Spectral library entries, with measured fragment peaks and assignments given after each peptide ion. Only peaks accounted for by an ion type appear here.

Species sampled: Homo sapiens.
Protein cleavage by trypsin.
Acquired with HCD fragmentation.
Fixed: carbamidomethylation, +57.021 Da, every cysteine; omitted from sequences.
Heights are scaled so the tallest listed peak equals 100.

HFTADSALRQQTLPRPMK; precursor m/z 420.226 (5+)
101.07 [9] imm Q
110.07 [34] imm H
120.08 [29] imm F
129.10 [34] y1-18
130.09 [20] y1-17
131.08 [15] internal SA-28
147.11 [26] y1
159.08 [9] internal SA
187.14 [5] internal TL-28
197.13 [6] internal TL-18
215.14 [16] internal TL
254.16 [12] internal PR
257.14 [19] a2
285.13 [49] b2
314.68 [28] y5^2
368.17 [9] b3-18
386.18 [33] b3
439.21 [12] b4-18
456.60 [29] y11^3
457.22 [28] b4
480.28 [10] y12^3
509.29 [10] y13^3
572.24 [15] b5
611.34 [18] y5-17
628.36 [100] y5
641.27 [10] b6-18
684.40 [13] y11^2
719.92 [10] y12^2
741.44 [9] y6
Reliability: 0.99